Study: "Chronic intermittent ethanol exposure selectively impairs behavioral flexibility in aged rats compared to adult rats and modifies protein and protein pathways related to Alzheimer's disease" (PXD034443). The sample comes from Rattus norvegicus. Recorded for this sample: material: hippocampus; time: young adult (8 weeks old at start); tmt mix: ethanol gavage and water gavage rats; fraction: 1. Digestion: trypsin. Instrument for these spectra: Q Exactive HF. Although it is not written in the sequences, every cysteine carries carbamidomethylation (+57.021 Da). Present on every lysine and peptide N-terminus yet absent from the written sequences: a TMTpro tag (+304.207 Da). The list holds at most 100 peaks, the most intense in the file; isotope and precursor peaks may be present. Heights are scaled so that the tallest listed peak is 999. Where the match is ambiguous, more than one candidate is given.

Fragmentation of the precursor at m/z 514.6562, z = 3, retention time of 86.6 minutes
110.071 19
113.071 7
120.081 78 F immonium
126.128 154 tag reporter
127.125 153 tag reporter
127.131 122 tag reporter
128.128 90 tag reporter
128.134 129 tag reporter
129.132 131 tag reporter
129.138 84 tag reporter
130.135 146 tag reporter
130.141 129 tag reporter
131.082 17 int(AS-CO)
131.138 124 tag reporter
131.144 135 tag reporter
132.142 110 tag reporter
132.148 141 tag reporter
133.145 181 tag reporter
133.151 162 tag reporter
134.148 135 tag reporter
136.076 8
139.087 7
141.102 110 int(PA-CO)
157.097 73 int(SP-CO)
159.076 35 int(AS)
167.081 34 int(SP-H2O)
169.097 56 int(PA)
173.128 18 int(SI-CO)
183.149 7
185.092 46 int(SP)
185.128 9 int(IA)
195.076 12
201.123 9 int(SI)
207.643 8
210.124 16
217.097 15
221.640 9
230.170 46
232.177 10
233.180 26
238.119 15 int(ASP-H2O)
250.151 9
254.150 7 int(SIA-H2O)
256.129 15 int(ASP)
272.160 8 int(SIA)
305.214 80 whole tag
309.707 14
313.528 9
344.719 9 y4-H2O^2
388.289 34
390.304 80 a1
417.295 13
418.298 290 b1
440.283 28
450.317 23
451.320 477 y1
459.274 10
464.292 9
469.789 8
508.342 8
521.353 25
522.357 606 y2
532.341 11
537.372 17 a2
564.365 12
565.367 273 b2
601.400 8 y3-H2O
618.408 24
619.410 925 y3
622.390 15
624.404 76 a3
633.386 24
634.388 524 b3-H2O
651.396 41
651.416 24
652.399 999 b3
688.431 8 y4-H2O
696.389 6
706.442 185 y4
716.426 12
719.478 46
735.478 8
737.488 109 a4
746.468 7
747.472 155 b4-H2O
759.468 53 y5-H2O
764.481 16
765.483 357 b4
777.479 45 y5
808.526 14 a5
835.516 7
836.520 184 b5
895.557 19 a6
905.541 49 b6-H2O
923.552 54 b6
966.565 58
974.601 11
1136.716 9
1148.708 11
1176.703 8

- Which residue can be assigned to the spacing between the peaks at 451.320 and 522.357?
  The residue matching the gap of 71.037 is alanine (A), residue mass 71.037.

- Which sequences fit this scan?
  IFSIASPAK [0.99]

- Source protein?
  Endoribonuclease LACTB2 (Lactb2, Q561R9), residues 274 to 282.

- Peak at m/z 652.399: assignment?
  The peak at m/z 652.399 belongs to b3, i.e. the first 3 residues (IFS), charge 1+.

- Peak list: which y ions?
  y1, y2, y3, y4 and y5.

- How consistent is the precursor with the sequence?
  Error in ppm: -0.4 (calculated m/z 514.6564).